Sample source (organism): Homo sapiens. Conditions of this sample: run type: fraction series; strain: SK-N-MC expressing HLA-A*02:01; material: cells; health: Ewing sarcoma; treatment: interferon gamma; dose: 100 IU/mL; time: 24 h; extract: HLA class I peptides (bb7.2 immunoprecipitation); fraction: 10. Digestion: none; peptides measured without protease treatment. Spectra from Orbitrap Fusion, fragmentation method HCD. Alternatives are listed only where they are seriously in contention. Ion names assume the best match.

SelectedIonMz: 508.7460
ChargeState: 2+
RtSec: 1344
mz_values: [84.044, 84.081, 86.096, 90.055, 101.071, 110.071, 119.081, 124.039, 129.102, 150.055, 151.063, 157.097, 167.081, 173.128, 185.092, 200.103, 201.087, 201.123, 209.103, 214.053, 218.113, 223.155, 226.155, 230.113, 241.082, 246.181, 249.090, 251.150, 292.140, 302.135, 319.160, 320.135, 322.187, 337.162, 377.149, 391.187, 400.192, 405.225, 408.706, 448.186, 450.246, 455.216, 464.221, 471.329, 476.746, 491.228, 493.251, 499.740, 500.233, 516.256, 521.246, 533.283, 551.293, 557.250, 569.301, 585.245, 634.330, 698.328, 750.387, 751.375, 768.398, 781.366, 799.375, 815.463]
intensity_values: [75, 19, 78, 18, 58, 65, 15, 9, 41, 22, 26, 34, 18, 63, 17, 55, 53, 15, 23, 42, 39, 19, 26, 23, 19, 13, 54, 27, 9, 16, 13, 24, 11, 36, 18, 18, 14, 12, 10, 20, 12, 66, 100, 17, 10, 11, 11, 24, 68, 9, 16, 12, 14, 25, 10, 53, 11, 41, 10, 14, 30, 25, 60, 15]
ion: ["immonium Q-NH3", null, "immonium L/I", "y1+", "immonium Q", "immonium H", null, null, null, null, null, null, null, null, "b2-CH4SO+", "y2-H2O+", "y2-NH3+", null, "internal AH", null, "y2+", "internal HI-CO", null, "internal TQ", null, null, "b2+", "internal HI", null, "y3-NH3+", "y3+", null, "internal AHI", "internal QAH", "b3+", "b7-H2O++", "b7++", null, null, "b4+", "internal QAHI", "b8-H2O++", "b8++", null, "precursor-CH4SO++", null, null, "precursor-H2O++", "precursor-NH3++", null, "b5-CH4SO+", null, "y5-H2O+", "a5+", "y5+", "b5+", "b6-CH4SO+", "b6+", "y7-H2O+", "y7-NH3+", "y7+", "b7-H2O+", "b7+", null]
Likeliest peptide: TM(+15.99)QAHITQA (very strong, 99%)
Modifications: oxidation on M2
Chemical formula: C41H69N13O15S
Monoisotopic mass: 1015.4757 Da
Bond coverage: 7 of 8
Organism: Homo sapiens
Observed mass: 1015.477 Da
Order taken from the database: T1-M2